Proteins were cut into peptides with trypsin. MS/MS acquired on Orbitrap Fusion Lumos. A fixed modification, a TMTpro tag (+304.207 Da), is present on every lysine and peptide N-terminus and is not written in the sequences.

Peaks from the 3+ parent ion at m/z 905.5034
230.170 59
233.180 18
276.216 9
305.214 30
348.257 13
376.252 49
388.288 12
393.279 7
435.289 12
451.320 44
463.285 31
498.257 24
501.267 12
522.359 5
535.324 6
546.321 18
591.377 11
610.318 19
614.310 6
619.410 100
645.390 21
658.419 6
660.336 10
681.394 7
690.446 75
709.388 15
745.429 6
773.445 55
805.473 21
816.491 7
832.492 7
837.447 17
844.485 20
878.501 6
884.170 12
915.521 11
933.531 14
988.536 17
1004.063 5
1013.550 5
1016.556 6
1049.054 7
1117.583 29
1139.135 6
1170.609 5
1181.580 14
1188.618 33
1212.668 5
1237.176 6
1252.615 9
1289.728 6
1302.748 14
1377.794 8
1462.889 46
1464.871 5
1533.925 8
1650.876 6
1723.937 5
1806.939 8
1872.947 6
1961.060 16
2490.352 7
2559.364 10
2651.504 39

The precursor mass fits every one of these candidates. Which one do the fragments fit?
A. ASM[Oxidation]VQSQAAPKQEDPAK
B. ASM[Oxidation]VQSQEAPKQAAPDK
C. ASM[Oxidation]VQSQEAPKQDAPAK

Choose C, ASM[Oxidation]VQSQEAPKQDAPAK. Matched b and y ions: 9 for A, 12 for B and 15 for C.

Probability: 99%
Fragment matches:
619.41,y3
690.45,y4
773.45,b5-64
376.25,b1
1462.89,y8
451.32,y1
1188.62,b9-64
463.29,b2
305.21,intact tag
1117.58,b8-64
805.47,y5
645.39,b4-64
844.49,int PKQDA
610.32,b3
546.32,b3-64
837.45,b5
988.54,b7-64
1961.06,b13-64
709.39,b4
933.53,y6
1181.58,b8
348.26,a1
435.29,a2
884.17,precursor-64^3
915.52,y6-18
1252.62,b9
1533.93,y9
681.39,a4
658.42,int PKQ
522.36,y2